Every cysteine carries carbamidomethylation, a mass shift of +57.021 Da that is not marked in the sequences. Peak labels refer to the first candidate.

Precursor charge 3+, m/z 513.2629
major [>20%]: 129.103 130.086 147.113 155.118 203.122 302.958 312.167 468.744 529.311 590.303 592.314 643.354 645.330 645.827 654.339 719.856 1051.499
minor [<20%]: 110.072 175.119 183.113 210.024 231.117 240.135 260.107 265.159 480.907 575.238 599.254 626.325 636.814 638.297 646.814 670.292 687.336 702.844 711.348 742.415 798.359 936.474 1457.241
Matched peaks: 147.113 y1; 592.314 y5; 936.474 y8; 468.744 y8++; 1051.499 y9; 590.303 y10++; 654.339 y11++; 719.856 y12++; 231.117 b2; 129.103 y1-H2O; 130.086 y1-NH3; 645.330 y11-H2O++; 645.827 y11-NH3++; 711.348 y12-NH3++; 687.336 b12-H2O++; 203.122 a2; 260.107 internal MQ
Putative peptide: VMQKDSEKNMSIK 99%
Formula: C63H112N18O22S2; Calculated monoisotopic mass: 1536.7640 Da; Intensity explained: 59%; Bonds covered: 7 of 12; Protein match: 26S proteasome regulatory subunit 8 (PSMC5, P62195); Position in protein: 390-402; Protein's organism: Homo sapiens; Stretches of unproven order: S6-K8, N9-I12

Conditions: The analysed material came from Homo sapiens. Recorded for this sample: strain: HEK293; material: cells; extract: FLAG immunoprecipitation. The protease here was trypsin. Recorded with HCD fragmentation (instrument: Q Exactive HF).